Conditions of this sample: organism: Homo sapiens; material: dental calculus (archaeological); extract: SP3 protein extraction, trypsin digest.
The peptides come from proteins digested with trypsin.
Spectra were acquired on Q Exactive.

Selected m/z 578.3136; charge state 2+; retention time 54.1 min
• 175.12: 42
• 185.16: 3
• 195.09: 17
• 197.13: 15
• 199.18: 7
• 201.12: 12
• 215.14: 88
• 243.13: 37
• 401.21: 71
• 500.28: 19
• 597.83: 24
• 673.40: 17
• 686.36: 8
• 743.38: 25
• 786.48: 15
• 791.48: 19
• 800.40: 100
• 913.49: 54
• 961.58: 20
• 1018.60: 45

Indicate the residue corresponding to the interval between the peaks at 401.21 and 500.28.
gap=99.07; residue=valine (V); residue mass=99.07

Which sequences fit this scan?
EILGGWVPER, confident

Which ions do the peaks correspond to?
175.12 -> y1+ | 401.21 -> y3+ | 500.28 -> y4+ | 686.36 -> y5+ | 743.38 -> y6+ | 800.40 -> y7+ | 913.49 -> y8+ | 243.13 -> b2+ | 215.14 -> a2+ | 197.13 -> int. VP

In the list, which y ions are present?
y1, y3, y4, y5, y6, y7 and y8.

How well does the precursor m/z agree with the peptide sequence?
We calculate m/z 578.3115, so the error is +3.7 ppm.

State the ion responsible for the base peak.
mz=800.40; ion=y7+; description=the last 7 residues (GGWVPER), charge 1+

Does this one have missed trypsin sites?
No, none.